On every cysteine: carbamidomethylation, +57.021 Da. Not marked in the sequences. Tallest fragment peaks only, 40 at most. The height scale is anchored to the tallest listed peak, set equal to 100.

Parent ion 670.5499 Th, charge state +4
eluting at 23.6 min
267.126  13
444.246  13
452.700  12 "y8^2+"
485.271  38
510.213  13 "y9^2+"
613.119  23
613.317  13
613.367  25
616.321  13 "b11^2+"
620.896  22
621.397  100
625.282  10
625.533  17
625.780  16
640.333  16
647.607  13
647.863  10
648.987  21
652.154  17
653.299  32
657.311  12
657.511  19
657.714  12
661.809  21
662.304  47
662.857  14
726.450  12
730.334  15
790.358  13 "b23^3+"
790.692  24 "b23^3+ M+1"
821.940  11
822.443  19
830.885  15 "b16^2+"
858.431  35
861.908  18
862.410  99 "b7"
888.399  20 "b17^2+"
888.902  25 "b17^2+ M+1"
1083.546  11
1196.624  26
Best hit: VRNYEEAAAAREAGGDDGEGGRHEY 60%
Observed mass: 2678.170 Da

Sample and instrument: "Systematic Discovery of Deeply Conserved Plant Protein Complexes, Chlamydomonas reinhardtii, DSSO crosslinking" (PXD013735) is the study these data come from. Sample origin: Chlamydomonas reinhardtii. Recorded for this sample: run type: fraction series; strain: UTEX 90; material: whole-cell native extract; treatment: DSSO crosslinking (0.5 mM, 1 hour); extract: size exclusion chromatography fraction of native extract; fraction: SEC fraction 15. The peptides result from digestion with chymotrypsin. Instrument and fragmentation method: Orbitrap Fusion Lumos, CID.